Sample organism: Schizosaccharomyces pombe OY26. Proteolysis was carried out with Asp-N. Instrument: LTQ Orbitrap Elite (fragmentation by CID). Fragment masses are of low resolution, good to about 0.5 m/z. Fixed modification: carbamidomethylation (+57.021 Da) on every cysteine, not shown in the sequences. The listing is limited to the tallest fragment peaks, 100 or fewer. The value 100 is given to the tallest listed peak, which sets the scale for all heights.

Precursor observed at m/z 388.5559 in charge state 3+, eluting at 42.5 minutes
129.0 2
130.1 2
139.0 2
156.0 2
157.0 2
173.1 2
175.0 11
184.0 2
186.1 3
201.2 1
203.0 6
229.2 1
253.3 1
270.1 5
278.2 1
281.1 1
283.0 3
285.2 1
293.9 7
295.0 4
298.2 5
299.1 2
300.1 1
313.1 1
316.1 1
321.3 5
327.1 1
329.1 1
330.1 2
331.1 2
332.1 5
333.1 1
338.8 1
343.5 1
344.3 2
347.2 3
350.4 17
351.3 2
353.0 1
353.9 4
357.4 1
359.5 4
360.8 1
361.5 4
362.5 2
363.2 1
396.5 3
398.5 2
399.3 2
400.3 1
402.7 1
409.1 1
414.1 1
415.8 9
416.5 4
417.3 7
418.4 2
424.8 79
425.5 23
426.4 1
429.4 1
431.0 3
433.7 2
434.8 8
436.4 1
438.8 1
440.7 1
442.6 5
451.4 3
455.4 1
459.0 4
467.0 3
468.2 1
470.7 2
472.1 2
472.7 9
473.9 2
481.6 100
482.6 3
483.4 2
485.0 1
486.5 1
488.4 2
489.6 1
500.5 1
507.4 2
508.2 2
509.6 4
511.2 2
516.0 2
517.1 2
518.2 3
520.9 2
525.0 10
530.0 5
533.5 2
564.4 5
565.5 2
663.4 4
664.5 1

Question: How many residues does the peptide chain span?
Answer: Residues: 10.

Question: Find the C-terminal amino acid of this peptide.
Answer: Lysine, i.e. K.

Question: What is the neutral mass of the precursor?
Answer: In daltons, 1162.646, from (m/z − 1.00728) × 3.

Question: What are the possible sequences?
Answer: DSIGKVFNRK, very strong

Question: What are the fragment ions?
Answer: 481.6 y8++, 424.8 y7++, 350.4 y9+++, 175.0 a2, 525.0 y9++, 415.8 y7-H2O++, 472.7 y8-NH3++ or y8-H2O++, 417.3 y3, 203.0 b2, 564.4 y4, 663.4 y5, 418.4 y3 isotope, 565.5 y4 isotope, 664.5 y5 isotope

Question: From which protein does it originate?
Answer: Stress response protein ish1 (ish1, Q9Y7X6), residues 590 to 599.

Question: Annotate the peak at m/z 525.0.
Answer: You are looking at y9++ at m/z 525.0, which corresponds to the last 9 residues (SIGKVFNRK), charge 2+.